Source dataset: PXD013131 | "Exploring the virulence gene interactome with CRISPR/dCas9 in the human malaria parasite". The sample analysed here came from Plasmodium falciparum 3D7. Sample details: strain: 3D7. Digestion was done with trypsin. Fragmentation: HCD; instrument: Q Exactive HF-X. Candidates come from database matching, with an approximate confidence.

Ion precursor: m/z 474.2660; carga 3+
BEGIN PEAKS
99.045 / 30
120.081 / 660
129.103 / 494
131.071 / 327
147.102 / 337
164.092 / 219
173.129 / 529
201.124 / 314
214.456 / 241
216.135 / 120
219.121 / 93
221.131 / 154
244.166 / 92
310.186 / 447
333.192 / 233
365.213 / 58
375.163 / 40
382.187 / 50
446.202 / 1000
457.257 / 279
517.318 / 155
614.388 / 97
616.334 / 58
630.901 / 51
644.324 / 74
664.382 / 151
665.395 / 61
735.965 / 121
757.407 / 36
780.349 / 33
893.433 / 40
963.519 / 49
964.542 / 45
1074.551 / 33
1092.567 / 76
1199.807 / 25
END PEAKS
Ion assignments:
mz,ion
333.192,y2 +WK
517.318,y4 +AL
664.382,y5 +F
963.519,y8 +EGL
1092.567,y9 +E
201.124,b2 +IS
644.324,b6
757.407,b7 +L
129.103,y1-18
1074.551,y9-18
173.129,a2
616.334,a6
120.081,imm. F
Candidate sequences:
1. ISKEEGLFALWK (confidence 99%)
Calculated mass: 1419.7762 Da
Error: -0.0 ppm
Bonds covered: 7 of 11
Neutral mass: 1419.776 Da